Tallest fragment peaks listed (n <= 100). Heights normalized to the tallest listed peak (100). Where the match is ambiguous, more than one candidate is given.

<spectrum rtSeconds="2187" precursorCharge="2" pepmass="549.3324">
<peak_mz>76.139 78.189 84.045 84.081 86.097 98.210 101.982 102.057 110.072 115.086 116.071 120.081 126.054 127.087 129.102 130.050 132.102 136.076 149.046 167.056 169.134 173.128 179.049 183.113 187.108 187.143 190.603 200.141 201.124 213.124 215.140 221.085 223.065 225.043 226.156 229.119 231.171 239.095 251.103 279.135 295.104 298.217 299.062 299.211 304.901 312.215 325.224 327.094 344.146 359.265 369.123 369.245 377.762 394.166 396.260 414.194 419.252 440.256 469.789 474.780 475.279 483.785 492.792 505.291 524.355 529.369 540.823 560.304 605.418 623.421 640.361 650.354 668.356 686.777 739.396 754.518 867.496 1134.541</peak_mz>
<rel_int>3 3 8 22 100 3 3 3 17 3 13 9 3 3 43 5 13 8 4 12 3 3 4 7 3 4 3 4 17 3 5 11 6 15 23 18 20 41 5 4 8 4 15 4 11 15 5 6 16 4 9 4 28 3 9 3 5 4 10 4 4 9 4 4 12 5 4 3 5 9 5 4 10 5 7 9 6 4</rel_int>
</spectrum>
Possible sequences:
1. LDDPKVAKVL - 99%
Molecular formula: C50H88N12O15 | Matched intensity: 46% | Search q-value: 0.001 | Protein match: Uncharacterized protein (HERILL_LOCUS6160, A0A7R8UMF6) | Protein positions: 19-28 | Observed mass: 1096.650 Da
Peak annotations: 132.102: y1, 231.171: y2, 359.265: y3, 529.369: y5, 754.518: y7, 377.762: y7++, 492.792: y9++, 229.119: b2, 344.146: b3, 668.356: b6, 739.396: b7, 867.496: b8, 483.785: b9++, 369.245: y7-NH3++, 650.354: b6-H2O, 474.780: b9-H2O++, 201.124: a2, 540.823: parent-NH3++, 325.224: int. PKV, 396.260: int. PKVA, 524.355: int. PKVAK, 623.421: int. PKVAKV, 84.081: Imm-K-NH3, 86.097: Imm-L/I, 475.279: b9-H2O++ iso1

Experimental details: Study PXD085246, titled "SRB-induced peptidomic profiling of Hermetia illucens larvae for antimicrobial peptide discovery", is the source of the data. The material is from Hermetia illucens. Which protease was used? None; the peptides were measured undigested. Spectra were recorded on Q Exactive HF-X using HCD fragmentation.